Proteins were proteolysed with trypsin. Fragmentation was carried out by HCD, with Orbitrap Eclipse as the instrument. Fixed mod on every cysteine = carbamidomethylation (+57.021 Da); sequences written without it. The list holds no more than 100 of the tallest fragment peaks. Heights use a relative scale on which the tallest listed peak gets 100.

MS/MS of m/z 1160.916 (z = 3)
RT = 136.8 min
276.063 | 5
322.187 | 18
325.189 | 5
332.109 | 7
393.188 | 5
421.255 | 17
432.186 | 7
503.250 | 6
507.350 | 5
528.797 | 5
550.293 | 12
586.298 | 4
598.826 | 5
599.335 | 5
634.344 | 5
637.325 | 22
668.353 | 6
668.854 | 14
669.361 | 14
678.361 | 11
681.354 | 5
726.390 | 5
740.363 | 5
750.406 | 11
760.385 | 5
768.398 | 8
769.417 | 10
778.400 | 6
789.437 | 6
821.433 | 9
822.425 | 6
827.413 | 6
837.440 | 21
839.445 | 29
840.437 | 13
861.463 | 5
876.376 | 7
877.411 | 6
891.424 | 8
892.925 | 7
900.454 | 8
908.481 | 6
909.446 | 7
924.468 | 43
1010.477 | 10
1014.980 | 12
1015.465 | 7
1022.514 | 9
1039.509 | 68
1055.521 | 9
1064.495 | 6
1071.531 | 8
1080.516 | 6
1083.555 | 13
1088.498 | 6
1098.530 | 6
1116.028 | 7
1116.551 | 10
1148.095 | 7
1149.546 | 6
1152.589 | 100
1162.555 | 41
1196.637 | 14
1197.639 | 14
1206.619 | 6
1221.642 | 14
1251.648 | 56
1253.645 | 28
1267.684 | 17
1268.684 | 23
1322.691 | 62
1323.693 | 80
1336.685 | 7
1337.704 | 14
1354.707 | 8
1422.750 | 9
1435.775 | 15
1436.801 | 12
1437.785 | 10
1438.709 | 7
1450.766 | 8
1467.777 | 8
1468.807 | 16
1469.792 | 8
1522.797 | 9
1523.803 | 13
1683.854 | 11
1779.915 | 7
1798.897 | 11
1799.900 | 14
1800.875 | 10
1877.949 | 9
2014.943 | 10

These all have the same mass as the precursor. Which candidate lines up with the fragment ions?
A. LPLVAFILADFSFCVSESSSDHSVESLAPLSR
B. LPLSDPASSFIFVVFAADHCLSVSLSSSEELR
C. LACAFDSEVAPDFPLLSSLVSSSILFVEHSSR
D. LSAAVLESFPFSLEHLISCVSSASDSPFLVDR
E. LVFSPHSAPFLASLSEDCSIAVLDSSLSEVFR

(E)
b and y ion matches: 0 for A, 2 for B, 0 for C, 2 for D and 25 for E.

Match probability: 0.99
Peak identities:
| m/z | ion |
|---|---|
| 276.063 | int(DC) |
| 322.187 | y2 |
| 332.109 | int(SED) |
| 393.188 | int(PHSA) |
| 421.255 | y3 |
| 432.186 | int(CSIA) |
| 550.293 | y4 |
| 598.826 | b11²⁺ |
| 634.344 | b12²⁺ |
| 637.325 | y5 |
| 668.854 | b13-H2O²⁺ |
| 669.361 | b13-H2O²⁺+i |
| 750.406 | y6 |
| 768.398 | b7 |
| 821.433 | b8-H2O |
| 837.440 | y7 |
| 839.445 | b8 |
| 924.468 | y8 |
| 1039.509 | y9 |
| 1055.521 | y19-NH3²⁺ |
| 1083.555 | b10 |
| 1098.530 | y20-H2O²⁺ |
| 1152.589 | y10 |
| 1196.637 | b11 |
| 1197.639 | b11+i |
| 1221.642 | b23²⁺ |
| 1251.648 | y11 |
| 1267.684 | b12 |
| 1268.684 | b12+i |
| 1322.691 | y12 |
| 1323.693 | y12+i |
| 1336.685 | b13-H2O |
| 1354.707 | b13 |
| 1435.775 | y13 |
| 1467.777 | b14 |
| 1522.797 | y14 |
| 1523.803 | y14+i |
| 1683.854 | b16 |
| 1798.897 | b17 |
| 1799.900 | b17+i |